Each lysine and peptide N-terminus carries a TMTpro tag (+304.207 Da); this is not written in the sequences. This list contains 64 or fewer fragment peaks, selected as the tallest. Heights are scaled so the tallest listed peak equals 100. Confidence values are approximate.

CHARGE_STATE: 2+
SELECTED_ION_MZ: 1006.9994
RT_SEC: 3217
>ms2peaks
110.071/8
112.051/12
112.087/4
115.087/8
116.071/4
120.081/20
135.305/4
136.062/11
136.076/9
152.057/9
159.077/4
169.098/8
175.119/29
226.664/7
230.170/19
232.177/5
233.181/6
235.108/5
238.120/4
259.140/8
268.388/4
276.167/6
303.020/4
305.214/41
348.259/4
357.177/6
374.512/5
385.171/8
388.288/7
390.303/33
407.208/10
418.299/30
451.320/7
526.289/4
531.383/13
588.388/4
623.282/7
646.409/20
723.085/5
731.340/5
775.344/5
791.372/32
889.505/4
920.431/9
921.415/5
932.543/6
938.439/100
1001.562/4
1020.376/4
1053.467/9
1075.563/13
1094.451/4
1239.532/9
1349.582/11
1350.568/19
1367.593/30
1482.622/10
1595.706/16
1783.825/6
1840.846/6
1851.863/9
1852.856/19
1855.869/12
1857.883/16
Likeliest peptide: ILDQGEDFPASEMTR
How sure: 99%
Chemical formula: C80[13C]7H138N20[15N]2O30S; Calculated mass: 2011.9845 Da; Error: -0.1 ppm; Explained intensity: 67%; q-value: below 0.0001; Protein: Endoplasmic reticulum resident protein 29 (ERP29, P30040); Protein's organism: Homo sapiens
Assigned peaks: 112.087 (imm R-17), 120.081 (imm F), 159.077 (internal AS), 169.098 (internal PA), 175.119 (y1), 259.140 (y2-17), 276.167 (y2), 305.214 (intact tag), 357.177 (internal LDQ), 385.171 (internal PASE), 390.303 (a1), 407.208 (y3), 418.299 (b1), 531.383 (b2), 623.282 (y5), 646.409 (b3), 791.372 (y7), 920.431 (y8-18), 921.415 (y8-17), 938.439 (y8), 1053.467 (y9), 1075.563 (b7), 1239.532 (y11), 1349.582 (y12-18), 1350.568 (y12-17), 1367.593 (y12), 1482.622 (y13), 1595.706 (y14)

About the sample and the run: The sample was prepared from Homo sapiens. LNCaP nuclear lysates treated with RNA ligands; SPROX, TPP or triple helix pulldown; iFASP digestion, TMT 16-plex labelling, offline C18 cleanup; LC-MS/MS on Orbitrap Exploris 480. Recorded for this sample: strain: LNCaP; material: nuclear lysate. Digestion enzyme: trypsin. Measured on Orbitrap Exploris 480 (HCD).